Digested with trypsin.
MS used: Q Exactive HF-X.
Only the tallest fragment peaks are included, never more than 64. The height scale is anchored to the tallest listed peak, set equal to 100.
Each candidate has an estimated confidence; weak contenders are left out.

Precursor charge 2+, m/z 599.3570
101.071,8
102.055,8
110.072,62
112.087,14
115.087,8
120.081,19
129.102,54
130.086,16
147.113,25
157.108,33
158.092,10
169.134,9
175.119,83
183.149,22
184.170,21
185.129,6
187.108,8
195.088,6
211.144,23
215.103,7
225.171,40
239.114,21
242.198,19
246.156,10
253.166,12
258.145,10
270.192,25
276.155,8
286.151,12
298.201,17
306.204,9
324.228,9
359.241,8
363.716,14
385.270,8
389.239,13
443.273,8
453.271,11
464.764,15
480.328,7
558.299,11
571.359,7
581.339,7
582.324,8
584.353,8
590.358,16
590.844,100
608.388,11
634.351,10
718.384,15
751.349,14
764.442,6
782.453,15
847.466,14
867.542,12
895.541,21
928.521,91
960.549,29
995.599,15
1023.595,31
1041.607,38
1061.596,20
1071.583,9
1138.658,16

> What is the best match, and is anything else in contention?
1. RIPIQSSLQR (confidence 99%)

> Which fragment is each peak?
  175.119 y1
  718.384 y6
  928.521 y8
  464.764 y8^2+
  1041.607 y9
  270.192 b2
  480.328 b4
  608.388 b5
  782.453 b7
  895.541 b8
  1023.595 b9
  157.108 y1-H2O
  158.092 y1-NH3
  286.151 y2-NH3
  253.166 b2-NH3
  764.442 b7-H2O
  242.198 a2
  867.542 a8
  995.599 a9
  590.844 p-NH3^2+
  183.149 internal IP-CO
  211.144 internal IP
  324.228 internal IPI
  101.071 imm Q
  112.087 imm R-NH3

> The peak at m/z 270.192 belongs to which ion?
m/z 270.192 is due to b2, that is, the first 2 residues (RI), charge 1+.